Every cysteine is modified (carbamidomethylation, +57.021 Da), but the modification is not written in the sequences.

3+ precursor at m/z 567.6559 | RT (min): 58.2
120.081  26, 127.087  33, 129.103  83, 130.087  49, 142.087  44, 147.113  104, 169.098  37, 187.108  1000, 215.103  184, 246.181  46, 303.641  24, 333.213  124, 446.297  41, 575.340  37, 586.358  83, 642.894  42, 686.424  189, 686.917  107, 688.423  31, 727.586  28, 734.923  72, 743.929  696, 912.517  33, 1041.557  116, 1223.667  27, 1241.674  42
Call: DVDSIVRDLIEISVK
P(correct): 0.99
Modifications: none | Precursor error: +6.0 ppm | Bond coverage: 9 of 14 | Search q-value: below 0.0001 | Protein match: ATP-dependent protease ATPase subunit HslU (hslU, A0ABN5CXX0) | Residues the ladder does not order: D1-V2, D3-S4, V6-L9
Fragment assignments:
  187.108 a2
  743.929 y13(2+)
  215.103 b2
  333.213 y3
  147.113 y1
  129.103 y1-18
  586.358 y10(2+)
  734.923 y13-18(2+)
  130.087 y1-17
  246.181 y2
  642.894 y11(2+)
  446.297 y4
  575.340 y5
  688.423 y6

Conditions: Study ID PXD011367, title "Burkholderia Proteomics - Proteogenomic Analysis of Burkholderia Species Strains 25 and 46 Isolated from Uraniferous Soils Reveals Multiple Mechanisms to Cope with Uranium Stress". Taxonomy: Burkholderia sp. H5.7(2011). The proteins underwent trypsin digestion. MS instrument: Q Exactive.